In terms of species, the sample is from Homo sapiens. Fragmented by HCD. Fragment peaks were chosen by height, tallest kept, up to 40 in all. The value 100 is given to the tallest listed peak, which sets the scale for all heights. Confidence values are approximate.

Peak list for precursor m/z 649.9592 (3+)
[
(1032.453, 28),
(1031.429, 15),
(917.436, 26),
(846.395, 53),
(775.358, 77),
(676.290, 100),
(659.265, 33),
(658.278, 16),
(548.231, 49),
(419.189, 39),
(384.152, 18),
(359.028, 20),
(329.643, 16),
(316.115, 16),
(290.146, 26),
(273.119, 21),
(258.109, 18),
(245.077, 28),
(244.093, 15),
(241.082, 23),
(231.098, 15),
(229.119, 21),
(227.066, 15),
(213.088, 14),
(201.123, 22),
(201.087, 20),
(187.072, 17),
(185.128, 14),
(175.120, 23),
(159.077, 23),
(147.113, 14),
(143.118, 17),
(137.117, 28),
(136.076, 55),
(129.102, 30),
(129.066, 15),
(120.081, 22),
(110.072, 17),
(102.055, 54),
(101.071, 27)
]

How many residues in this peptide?
The peptide has 19 residues.

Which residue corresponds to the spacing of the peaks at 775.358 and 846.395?
Peak-to-peak difference 71.037; matches alanine (A), residue mass 71.037.

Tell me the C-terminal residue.
D = aspartate.

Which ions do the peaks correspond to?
[(101.07, "Imm-Q"), (102.06, "Imm-E"), (129.07, "int(GA)"), (159.08, "int(AS)"), (187.07, "int(DA)"), (201.09, "int(AE)"), (201.12, "a2"), (227.07, "int(ED-H2O)"), (229.12, "b2"), (244.09, "int(DQ)"), (245.08, "int(ED)"), (258.11, "int(QE)"), (273.12, "y2-NH3"), (290.15, "y2"), (316.12, "int(AED)"), (329.64, "y5-H2O^2"), (419.19, "y3"), (548.23, "y4"), (658.28, "y5-H2O"), (659.27, "y5-NH3"), (676.29, "y5"), (775.36, "y6"), (846.40, "y7"), (917.44, "y8"), (1031.43, "b11"), (1032.45, "y9")]

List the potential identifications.
LDQGSGASAEDAAVQEERD
Chance of being right: 0.99

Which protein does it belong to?
Perilipin-4 (PLIN4, Q96Q06), residues 1248 to 1266.

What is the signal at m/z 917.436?
The peak at m/z 917.436 is assigned to y8, which represents the last 8 residues (AAVQEERD), charge 1+.